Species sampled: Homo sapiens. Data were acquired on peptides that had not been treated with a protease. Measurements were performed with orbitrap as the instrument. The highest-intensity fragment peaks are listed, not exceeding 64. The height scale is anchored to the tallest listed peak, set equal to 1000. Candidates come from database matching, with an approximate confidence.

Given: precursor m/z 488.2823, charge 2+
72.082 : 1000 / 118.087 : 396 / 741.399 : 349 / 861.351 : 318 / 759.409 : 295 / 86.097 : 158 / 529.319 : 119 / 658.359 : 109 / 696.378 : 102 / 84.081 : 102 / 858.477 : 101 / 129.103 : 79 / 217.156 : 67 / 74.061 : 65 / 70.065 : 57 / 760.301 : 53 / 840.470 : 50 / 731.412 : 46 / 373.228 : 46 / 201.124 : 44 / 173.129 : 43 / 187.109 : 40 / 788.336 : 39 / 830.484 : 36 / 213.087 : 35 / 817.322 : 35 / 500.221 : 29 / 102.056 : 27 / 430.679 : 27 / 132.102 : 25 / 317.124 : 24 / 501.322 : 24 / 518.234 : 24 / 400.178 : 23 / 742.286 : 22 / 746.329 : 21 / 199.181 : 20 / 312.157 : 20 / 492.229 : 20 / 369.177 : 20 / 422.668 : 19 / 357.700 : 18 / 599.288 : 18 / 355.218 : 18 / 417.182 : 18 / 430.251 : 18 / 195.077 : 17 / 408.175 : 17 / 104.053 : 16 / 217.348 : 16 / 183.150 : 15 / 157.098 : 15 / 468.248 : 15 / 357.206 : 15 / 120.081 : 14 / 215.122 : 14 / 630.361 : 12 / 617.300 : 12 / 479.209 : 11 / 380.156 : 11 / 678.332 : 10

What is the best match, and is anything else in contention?
KLMGVETVV 99%

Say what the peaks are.
mz,ion
72.082,V immonium
118.087,y1
741.399,b7-H2O
759.409,b7
86.097,L/I immonium
529.319,b5
658.359,b6
84.081,K-NH3 immonium
858.477,b8
129.103,int(GV-CO)
217.156,y2
74.061,T immonium
840.470,b8-H2O
731.412,a7
373.228,b3
201.124,int(TV)
173.129,int(TV-CO)
830.484,a8
102.056,E immonium
501.322,a5
355.218,b3-H2O
417.182,int(MGVE)
430.251,b4
104.053,M immonium
157.098,int(GV)

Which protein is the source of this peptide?
Dual specificity protein phosphatase 10 (DUSP10, Q9Y6W6), residues 474 to 482.

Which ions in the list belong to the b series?
b3, b4, b5, b6, b7 and b8.